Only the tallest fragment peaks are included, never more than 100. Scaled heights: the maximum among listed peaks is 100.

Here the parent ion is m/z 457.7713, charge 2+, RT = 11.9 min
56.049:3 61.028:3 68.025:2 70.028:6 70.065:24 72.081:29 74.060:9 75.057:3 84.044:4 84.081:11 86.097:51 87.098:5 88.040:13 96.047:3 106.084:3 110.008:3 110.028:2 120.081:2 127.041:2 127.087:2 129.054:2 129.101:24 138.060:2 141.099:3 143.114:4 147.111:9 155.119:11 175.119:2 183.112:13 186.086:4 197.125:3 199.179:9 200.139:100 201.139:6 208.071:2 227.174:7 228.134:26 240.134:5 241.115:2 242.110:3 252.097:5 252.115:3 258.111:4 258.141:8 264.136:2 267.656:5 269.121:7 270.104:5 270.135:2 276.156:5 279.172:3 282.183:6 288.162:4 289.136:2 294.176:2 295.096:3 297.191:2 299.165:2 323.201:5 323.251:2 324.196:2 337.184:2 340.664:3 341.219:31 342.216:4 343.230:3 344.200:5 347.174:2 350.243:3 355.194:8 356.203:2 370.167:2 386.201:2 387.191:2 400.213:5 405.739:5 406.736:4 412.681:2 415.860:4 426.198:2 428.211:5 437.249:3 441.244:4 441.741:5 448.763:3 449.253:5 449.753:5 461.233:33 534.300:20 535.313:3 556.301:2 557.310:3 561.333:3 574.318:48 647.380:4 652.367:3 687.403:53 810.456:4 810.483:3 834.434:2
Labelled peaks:
147.111  y1
276.156  y2
461.233  y4
574.318  y5
687.403  y6
344.200  y6++
228.134  b2
341.219  b3
129.101  y1-H2O
258.141  y2-H2O
386.201  y3-H2O
387.191  y3-NH3
556.301  y5-H2O
324.196  b3-NH3
200.139  a2
448.763  parent-H2O++
449.253  parent-NH3++
186.086  int GQ
199.179  int LL-CO
227.174  int LL
428.211  int LGQE
84.044  immonium E-H2O
84.081  immonium K-NH3
86.097  immonium L/I
Best hit: NLLLGQEK - 0.95
Elemental formula: C40H71N11O13
Bond coverage: 5 of 7
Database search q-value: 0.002
Measured neutral mass: 913.528 Da

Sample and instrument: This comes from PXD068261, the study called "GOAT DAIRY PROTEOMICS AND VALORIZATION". Sample species: Capra hircus. Whey obtained by ultracentrifugation, 30 kDa ultrafiltration, reduction, alkylation, tryptic digestion with ProteaseMAX; reversed-phase peptide mapping column, 0-40% acetonitrile gradient, positive-mode auto MS/MS on Q-TOF. Sample details: strain: Murciano-Granadina; material: mature milk whey; time: full lactation; method: reversed-phase LC-MS/MS, positive mode, Q-TOF. The digestion used trypsin.